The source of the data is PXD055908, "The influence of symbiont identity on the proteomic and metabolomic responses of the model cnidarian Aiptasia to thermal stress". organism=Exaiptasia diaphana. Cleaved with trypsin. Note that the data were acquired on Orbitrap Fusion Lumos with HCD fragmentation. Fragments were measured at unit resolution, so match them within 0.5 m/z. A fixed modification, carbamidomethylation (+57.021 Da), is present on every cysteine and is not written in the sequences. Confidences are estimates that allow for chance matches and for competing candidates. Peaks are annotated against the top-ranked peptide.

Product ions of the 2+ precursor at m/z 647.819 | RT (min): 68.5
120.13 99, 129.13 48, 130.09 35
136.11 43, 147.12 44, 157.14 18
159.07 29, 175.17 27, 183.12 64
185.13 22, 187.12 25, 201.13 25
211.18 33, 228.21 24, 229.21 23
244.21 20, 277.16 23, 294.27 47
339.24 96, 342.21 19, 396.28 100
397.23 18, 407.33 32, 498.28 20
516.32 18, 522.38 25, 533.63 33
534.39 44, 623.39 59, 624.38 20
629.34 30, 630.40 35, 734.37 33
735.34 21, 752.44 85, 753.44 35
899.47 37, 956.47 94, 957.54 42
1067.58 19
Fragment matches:
mz,ion
147.12,y1 +K
294.27,y2 +F
407.33,y3 +L
522.38,y4 +D
623.39,y5 +T
752.44,y6 +E
899.47,y7 +F
956.47,y8 +G
211.18,b2 +[Gln->pyro-Glu]-QV
339.24,b3 +Q
396.28,b4 +G
129.13,y1-H2O
277.16,y2-NH3
1067.58,y9-NH3
183.12,a2
120.13,immonium F
397.23,b4 isotope
624.38,y5 isotope
753.44,y6 isotope
957.54,y8 isotope
Best match: [Gln->pyro-Glu]-QVQGFETDLFK (0.99)
Monoisotopic mass: 1293.6241 Da; Intensity explained: 65%; Cleavages seen: 9 of 10; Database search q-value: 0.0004; Protein: Gelsolin-like domain-containing protein (A0A913WVK9); Precursor neutral mass: 1293.623 Da; Residues whose order the peaks leave open: Q1-V2